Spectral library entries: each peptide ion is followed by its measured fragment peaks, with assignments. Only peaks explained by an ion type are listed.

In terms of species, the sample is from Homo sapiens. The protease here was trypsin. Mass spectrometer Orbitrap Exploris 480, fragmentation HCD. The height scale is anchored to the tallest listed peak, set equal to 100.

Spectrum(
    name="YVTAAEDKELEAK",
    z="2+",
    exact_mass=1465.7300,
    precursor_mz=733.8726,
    mass=np.array([235.144,136.076,1204.604,263.139,1032.519,147.113,129.102,218.151,602.812,832.441,173.092,1103.559,961.484,145.097,130.086,346.177,717.415,364.188,552.285,589.320,516.763,244.129,652.339,444.210]),
    int=np.array([100,75,46,37,30,26,25,25,24,20,17,16,15,13,12,12,11,10,10,8,8,8,7,6]),
    ion=["a2","immonium Y","y11","b2","y9","y1","y1-18","y2","y11(2+)","y7","internal TA","y10","y8","internal TA-28","y1-17","b3-18","y6","b3","y10(2+)","y5","y9(2+)","internal DK","y12(2+)","internal AEDK"]
)
Reliability: near certain

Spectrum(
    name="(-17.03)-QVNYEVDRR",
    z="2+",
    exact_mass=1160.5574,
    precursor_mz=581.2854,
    mass=np.array([331.221,325.151,175.119,136.076,183.113,657.333,528.290,273.161,460.219,488.215,314.194,429.221,572.776,211.108,617.257,820.396,313.210,293.114,250.119,476.236,419.214,987.457,278.114,600.231,934.441,959.459,716.331,837.420]),
    int=np.array([100,96,91,66,52,49,41,40,37,35,27,27,25,25,24,21,20,19,18,17,16,10,9,8,5,3,3,3]),
    ion=["y2","b3","y1","immonium Y","a2","y5-17","y4-17","y4(2+)","a4","b4","y2-17","y3-17","prec-17(2+)","b2","b5","y6-17","y2-18","internal YE","internal NY-28","y7(2+)","y6(2+)","b8","internal NY","b5-17","y7-17","a8","b6","y6"]
)
Reliability: near certain

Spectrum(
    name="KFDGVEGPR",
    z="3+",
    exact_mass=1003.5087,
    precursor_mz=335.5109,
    mass=np.array([329.193,120.081,458.234,175.119,448.220,440.225,136.590,519.293,547.289,420.224,272.172,255.146,220.615]),
    int=np.array([100,94,78,75,55,46,38,34,29,28,26,24,16]),
    ion=["y3","immonium F","y4","y1","b4","y4-18","y2(2+)","a5","b5","a4","y2","y2-17","y4-18(2+)"]
)
Reliability: near certain

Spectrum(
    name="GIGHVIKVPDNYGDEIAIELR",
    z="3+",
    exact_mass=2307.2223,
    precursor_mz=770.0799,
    mass=np.array([1015.543,601.367,136.076,175.119,1504.727,714.451,464.262,843.496,288.204,958.518,1178.611,530.330,804.511,143.118,365.193,436.266,577.346,1067.563,417.246,213.088,1292.653]),
    int=np.array([100,76,72,47,46,43,41,39,38,35,32,31,30,30,29,28,27,26,24,22,20]),
    ion=["y9","y5","immonium Y","y1","y13","y6","b5","y7","y2","y8","y10","y4","b8","a2","b4","a5","b6","b20(2+)","y3","internal PD","y11"]
)
Reliability: near certain